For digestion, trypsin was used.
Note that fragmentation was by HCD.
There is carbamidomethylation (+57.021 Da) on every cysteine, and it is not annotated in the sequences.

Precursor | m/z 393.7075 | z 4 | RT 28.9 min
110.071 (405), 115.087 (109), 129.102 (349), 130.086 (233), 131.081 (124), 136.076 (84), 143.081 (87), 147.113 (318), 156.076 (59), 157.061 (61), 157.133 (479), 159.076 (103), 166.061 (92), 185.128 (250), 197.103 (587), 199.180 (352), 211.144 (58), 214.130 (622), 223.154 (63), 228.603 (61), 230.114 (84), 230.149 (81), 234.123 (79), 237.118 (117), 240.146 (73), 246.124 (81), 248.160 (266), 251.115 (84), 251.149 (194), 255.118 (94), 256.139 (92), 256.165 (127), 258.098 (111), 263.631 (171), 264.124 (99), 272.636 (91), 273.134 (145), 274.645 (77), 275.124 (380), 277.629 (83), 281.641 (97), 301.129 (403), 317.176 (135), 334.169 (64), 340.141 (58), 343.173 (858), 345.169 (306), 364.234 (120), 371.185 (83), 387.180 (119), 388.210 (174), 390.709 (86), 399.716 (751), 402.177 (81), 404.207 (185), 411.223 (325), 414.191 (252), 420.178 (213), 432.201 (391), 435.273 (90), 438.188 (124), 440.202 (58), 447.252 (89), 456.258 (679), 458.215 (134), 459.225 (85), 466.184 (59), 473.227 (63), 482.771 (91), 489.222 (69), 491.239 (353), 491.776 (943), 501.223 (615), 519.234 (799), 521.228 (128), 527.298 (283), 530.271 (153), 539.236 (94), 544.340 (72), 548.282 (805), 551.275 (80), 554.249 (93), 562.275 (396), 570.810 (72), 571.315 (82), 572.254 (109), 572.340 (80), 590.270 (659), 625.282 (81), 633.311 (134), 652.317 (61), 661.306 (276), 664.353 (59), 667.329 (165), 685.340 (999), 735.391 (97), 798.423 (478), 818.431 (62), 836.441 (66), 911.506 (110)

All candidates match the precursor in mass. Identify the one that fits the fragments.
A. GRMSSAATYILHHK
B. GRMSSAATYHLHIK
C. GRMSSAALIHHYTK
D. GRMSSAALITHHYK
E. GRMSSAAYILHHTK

C - GRMSSAALIHHYTK. b and y ions with a match: 12 for A, 12 for B, 20 for C, 16 for D and 13 for E.

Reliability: very high
Matched peaks: Imm-H 110.071, int. AA-CO 115.087, y(1)-H2O 129.102, y(1)-NH3 130.086, int. SA-CO 131.081, Imm-Y 136.076, int. AA 143.081, y(1) 147.113, int. AL-CO 157.133, int. SA 159.076, int. AL 185.128, b(2)-NH3 197.103, b(2) 214.130, int. IH-CO 223.154, int. SAA 230.114, y(2)-H2O 230.149, y(2) 248.160, b(5)-H2O++ 251.115, int. IH 251.149, int. AAL 256.165, int. HY-CO 273.134, y(4)++ 274.645, int. HH 275.124, int. HY 301.129, a(3) 317.176, y(5)-H2O++ 334.169, y(5)++ 343.173, b(3) 345.169, int. LIH 364.234, int. IHH 388.210, y(6)-H2O++ 390.709, y(6)++ 399.716, int. HYT 402.177, a(4) 404.207, y(3) 411.223, b(4)-H2O 414.191, b(4) 432.201, int. ALIH 435.273, int. HHY 438.188, y(7)-H2O++ 447.252, y(7)++ 456.258, y(8)-H2O++ 482.771, a(5) 491.239, y(8)++ 491.776, b(5)-H2O 501.223, b(5) 519.234, y(9)++ 527.298, y(4)-H2O 530.271, int. HHYT 539.236, y(4) 548.282, int. IHHY 551.275, a(6) 562.275, y(10)++ 570.810, y(10)++ isotope 571.315, b(6)-H2O 572.254, b(6) 590.270, a(7) 633.311, b(7) 661.306, y(5)-H2O 667.329, y(5) 685.340, y(6) 798.423, y(7) 911.506